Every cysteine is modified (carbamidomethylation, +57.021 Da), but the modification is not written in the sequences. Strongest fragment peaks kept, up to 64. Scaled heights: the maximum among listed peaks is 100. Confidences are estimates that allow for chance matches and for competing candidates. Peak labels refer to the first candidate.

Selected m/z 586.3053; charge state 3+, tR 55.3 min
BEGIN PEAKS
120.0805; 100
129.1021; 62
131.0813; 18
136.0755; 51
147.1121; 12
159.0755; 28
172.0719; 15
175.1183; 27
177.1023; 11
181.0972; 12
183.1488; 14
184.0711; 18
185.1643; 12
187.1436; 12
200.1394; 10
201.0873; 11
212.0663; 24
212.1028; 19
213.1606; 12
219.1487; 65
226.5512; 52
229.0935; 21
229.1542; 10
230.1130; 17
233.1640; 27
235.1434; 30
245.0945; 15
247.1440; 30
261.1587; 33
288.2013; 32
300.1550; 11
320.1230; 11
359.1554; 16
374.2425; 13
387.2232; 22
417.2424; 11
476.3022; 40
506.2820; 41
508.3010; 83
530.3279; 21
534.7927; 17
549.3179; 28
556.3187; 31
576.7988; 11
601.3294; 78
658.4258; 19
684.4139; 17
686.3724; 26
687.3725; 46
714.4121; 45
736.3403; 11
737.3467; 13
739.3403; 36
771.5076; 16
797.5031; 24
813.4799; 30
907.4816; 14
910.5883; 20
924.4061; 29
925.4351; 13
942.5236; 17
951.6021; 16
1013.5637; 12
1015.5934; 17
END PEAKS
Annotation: 175.1183: y1 | 212.0663: b2-NH3 | 229.0935: b2 | 288.2013: y2 | 417.2424: y3 | 476.3022: y8-CH4SO^2 | 508.3010: y8^2 | 530.3279: y4 | 658.4258: y5 | 771.5076: y6 | 951.6021: y8-CH4SO | 1015.5934: y8
Top candidate: NNGNLNDPM[+15.9949]IKIELR
Certainty: 99%
Formula: C73H125N23O25S
Monoisotopic mass: 1755.8938 Da
Error: +0.2 ppm
Matched intensity: 20%
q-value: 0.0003
Protein: Uncharacterized protein (CBS1_04960, A0ABX5QRW9)
Location: 473-487
Precursor neutral mass: 1755.894 Da
Specificity: one end was not made by the enzyme

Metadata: The specimen is from Fervidobacterium changbaicum. Sample details: strain: CBS-1; genome: CP026721. Proteins were cut into peptides with trypsin. The measurements were made on Orbitrap Exploris 480.